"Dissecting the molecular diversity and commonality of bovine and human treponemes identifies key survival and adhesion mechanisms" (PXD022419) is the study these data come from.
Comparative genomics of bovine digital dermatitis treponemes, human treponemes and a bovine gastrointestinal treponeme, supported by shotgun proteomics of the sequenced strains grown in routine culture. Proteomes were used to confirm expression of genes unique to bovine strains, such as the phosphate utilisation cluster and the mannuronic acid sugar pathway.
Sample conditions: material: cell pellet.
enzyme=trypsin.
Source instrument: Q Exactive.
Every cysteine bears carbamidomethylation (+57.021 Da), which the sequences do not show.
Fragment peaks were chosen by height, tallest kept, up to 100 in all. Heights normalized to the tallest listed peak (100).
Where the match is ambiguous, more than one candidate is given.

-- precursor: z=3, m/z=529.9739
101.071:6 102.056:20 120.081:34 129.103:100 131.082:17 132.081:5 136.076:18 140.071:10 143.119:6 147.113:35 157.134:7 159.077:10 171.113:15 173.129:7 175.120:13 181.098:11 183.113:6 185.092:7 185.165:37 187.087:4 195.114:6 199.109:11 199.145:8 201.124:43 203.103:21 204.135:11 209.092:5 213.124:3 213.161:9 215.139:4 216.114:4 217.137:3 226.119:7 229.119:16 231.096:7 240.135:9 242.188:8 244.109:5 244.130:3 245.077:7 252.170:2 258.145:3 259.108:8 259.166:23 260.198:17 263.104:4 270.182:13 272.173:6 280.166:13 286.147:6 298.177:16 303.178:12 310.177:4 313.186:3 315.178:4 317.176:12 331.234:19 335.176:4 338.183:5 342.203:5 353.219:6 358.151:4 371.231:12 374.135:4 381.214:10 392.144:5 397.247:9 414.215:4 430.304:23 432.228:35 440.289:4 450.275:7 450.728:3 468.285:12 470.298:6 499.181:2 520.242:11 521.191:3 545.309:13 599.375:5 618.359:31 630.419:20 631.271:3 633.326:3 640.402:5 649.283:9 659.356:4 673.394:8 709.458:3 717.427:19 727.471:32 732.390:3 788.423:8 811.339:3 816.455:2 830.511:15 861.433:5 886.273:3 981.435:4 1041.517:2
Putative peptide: VLKEFDEPTVVAIK
Reliability: confident
Elemental formula: C74H122N16O22
Calculated mass: 1586.8920 Da
Cleavages seen: 9 of 13
From protein: Bifunctional purine biosynthesis protein PurH (purH, A0A0B7GX43)
Precursor neutral mass: 1586.900 Da
Residues whose order the peaks leave open: V1-L2, K3-E4, F5-D6, T9-V10
Assigned peaks:
ion	m/z
y1	147.113
y2	260.198
y3	331.234
y4	430.304
y6	630.419
y7	727.471
b2	213.161
b4	470.298
b6	732.390
b7	861.433
y1-H2O	129.103
y2-H2O	242.188
y7-H2O	709.458
b9-H2O	1041.517
a2	185.165
internal VVA	270.182
internal PTV-H2O	280.166
internal PTV	298.177
internal LKE-H2O	353.219
internal LKE	371.231
internal EFD-H2O	374.135
internal EFD	392.144
internal PTVV	397.247
internal PTVVA	468.285
internal KEFD	520.242
internal EFDE	521.191
imm(E)	102.056
imm(F)	120.081
Likely interfering peptide: DILVTTIQR, 2+, precursor 529.82. Ions: y1 175.120, b2 229.119, y2 303.178, b3 342.203, y5 618.359, y6 717.427, y7 830.511